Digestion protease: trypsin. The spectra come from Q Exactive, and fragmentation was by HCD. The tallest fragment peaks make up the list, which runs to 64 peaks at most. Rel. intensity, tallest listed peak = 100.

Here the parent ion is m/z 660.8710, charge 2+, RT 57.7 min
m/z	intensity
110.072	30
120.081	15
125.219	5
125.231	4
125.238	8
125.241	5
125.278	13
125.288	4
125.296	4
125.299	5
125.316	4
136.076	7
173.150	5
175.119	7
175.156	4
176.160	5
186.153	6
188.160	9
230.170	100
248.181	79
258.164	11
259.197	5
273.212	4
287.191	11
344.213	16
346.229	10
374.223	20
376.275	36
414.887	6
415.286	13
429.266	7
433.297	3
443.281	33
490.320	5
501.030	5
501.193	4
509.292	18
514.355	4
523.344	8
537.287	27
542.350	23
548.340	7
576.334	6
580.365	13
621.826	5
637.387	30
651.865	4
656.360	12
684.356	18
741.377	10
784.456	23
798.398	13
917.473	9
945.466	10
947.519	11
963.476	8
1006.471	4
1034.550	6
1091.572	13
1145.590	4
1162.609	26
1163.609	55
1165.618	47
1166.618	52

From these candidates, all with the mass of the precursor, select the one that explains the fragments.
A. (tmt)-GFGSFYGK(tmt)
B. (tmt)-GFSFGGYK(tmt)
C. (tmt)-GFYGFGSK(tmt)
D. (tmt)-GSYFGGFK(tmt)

D, peptide (tmt)-GSYFGGFK(tmt). Number of matched b and y ions: 5 for A, 4 for B, 4 for C and 14 for D.

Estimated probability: 99%
Annotation: y_1 = 376.28; y_2 = 523.34; y_3 = 580.37; y_4 = 637.39; y_5 = 784.46; y_6 = 947.52; y_7 = 1034.55; b_1 = 287.19; b_2 = 374.22; b_3 = 537.29; b_4 = 684.36; b_5 = 741.38; b_6 = 798.40; b_7 = 945.47; a_1 = 259.20; a_2 = 346.23; a_3 = 509.29; a_4 = 656.36; a_7 = 917.47; precursor-H2O++ = 651.87; imm F = 120.08; imm Y = 136.08; whole tag = 230.17